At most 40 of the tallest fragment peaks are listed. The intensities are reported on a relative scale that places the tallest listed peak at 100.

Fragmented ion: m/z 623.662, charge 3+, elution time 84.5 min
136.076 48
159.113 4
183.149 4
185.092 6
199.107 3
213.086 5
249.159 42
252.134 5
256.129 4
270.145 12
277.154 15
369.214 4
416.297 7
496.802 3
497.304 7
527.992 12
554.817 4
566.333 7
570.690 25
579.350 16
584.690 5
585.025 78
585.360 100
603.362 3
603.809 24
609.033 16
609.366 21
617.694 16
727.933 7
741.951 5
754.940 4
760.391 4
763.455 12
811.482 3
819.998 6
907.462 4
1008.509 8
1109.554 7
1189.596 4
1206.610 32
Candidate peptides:
* YLLSSVPTTFNDDLRK | 90%
Mods: none; Molecular formula: C84H133N21O27; Theoretical neutral mass: 1867.9680 Da; Matched intensity: 32%; Bonds covered: 7 of 15; Source protein: E3 ubiquitin-protein ligase (LOC113500132, A0A7E5W7Z3); Organism: Trichoplusia ni; Observed mass: 1867.964 Da
Matched peaks: Y immonium = 136.076; a2 = 249.159; b2 = 277.154; y3 = 416.297; y10++ = 603.809; y6 = 760.391; y7 = 907.462; y8 = 1008.509; y9 = 1109.554; y10 = 1206.610

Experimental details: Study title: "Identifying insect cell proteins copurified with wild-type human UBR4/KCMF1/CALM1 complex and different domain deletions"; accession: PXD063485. Sample origin: Trichoplusia ni. Sample conditions: strain: High Five cells; material: purified recombinant human UBR4/KCMF1/CALM1 complex with copurified insect proteins; extract: HisTrap affinity and size-exclusion purification. Digestion enzyme: trypsin. The peptide ions were fragmented by HCD; the mass spectrometer was Orbitrap Exploris 480.